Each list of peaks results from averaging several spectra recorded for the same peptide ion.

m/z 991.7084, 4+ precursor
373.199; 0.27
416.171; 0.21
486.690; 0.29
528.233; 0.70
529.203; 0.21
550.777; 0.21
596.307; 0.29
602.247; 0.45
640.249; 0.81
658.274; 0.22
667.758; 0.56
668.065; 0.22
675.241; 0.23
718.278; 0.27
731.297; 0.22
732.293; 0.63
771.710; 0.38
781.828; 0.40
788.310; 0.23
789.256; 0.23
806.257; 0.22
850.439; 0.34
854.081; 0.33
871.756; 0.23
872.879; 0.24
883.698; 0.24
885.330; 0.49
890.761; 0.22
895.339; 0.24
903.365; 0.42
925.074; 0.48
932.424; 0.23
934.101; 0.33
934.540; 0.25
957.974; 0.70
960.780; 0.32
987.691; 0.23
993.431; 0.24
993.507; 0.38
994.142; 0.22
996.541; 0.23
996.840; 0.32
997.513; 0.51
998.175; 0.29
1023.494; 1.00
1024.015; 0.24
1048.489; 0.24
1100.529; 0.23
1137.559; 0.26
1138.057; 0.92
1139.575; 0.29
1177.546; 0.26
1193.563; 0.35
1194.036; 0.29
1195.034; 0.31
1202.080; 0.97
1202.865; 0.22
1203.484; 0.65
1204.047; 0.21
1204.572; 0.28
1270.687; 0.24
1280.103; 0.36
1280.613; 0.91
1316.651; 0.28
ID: LDNNAEMNSVDMAGVEDLMDTIEEVKPC(cam)WTKPSPK
Est. probability: 90%
Next best: none
Modified residues: carbamidomethylation on C28 | Explained intensity: 35% | Backbone bonds with an ion: 9 of 34 | Residues the ladder does not order: L1-A5, E6-M7, N8-D11, M12-A13, G14-V15, D17-L18, D20-K26, P27-K35
Fragment annotation:
373.199; 0.27 = unassigned
416.171; 0.21 = internal NSVD
486.690; 0.29 = unassigned
528.233; 0.70 = b5
529.203; 0.21 = unassigned
550.777; 0.21 = y9^2
596.307; 0.29 = unassigned
602.247; 0.45 = unassigned
640.249; 0.81 = b6-NH3
658.274; 0.22 = unassigned
667.758; 0.56 = unassigned
668.065; 0.22 = unassigned
675.241; 0.23 = unassigned
718.278; 0.27 = unassigned
731.297; 0.22 = unassigned
732.293; 0.63 = unassigned
771.710; 0.38 = unassigned
781.828; 0.40 = unassigned
788.310; 0.23 = b7
789.256; 0.23 = unassigned
806.257; 0.22 = unassigned
850.439; 0.34 = unassigned
854.081; 0.33 = unassigned
871.756; 0.23 = unassigned
872.879; 0.24 = unassigned
883.698; 0.24 = unassigned
885.330; 0.49 = b8-NH3
890.761; 0.22 = unassigned
895.339; 0.24 = unassigned
903.365; 0.42 = unassigned
925.074; 0.48 = unassigned
932.424; 0.23 = unassigned
934.101; 0.33 = unassigned
934.540; 0.25 = unassigned
957.974; 0.70 = y16^2
960.780; 0.32 = unassigned
987.691; 0.23 = unassigned
993.431; 0.24 = unassigned
993.507; 0.38 = unassigned
994.142; 0.22 = unassigned
996.541; 0.23 = unassigned
996.840; 0.32 = unassigned
997.513; 0.51 = unassigned
998.175; 0.29 = unassigned
1023.494; 1.00 = y17^2
1024.015; 0.24 = unassigned
1048.489; 0.24 = unassigned
1100.529; 0.23 = y9
1137.559; 0.26 = y19^2
1138.057; 0.92 = unassigned
1139.575; 0.29 = unassigned
1177.546; 0.26 = unassigned
1193.563; 0.35 = y20-NH3^2
1194.036; 0.29 = unassigned
1195.034; 0.31 = unassigned
1202.080; 0.97 = y20^2
1202.865; 0.22 = unassigned
1203.484; 0.65 = b11
1204.047; 0.21 = unassigned
1204.572; 0.28 = unassigned
1270.687; 0.24 = unassigned
1280.103; 0.36 = y22^2
1280.613; 0.91 = y22^2 13C
1316.651; 0.28 = unassigned

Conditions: The specimen is from Zea mays. The spectra were recorded with CID fragmentation.